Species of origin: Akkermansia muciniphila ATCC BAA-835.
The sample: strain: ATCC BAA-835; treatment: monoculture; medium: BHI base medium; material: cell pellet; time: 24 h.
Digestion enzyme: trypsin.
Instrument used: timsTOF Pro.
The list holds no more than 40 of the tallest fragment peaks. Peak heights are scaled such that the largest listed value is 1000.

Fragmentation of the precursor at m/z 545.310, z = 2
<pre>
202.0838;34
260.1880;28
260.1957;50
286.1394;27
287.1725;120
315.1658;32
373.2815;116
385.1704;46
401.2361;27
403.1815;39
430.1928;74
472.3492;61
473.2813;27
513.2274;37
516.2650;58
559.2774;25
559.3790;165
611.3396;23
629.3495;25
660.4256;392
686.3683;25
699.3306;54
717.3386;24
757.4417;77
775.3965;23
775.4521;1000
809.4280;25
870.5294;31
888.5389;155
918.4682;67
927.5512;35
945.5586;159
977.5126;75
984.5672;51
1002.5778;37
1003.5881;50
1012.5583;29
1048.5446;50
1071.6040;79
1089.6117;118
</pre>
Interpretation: SGGLDTSVLLK
How sure: 0.99
Cleavages seen: 9 of 10 | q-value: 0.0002 | Source protein: Argininosuccinate synthase (argG, B2UP27) | Residues: 8-18 | Species: Akkermansia muciniphila | Measured neutral mass: 1088.605 Da
What each peak is: 202.0838 b3, 260.1957 y2, 286.1394 internal-GLD, 287.1725 a4, 315.1658 b4, 373.2815 y3, 401.2361 internal-TSVL, 403.1815 internal-DTSV, 430.1928 b5, 472.3492 y4, 473.2813 y9^2+, 513.2274 b6-H2O, 559.3790 y5, 660.4256 y6, 699.3306 b8-H2O, 717.3386 b8, 757.4417 y7-H2O, 775.4521 y7, 870.5294 y8-H2O, 888.5389 y8, 927.5512 y9-H2O, 945.5586 y9, 984.5672 y10-H2O, 1002.5778 y10, 1089.6117 precursor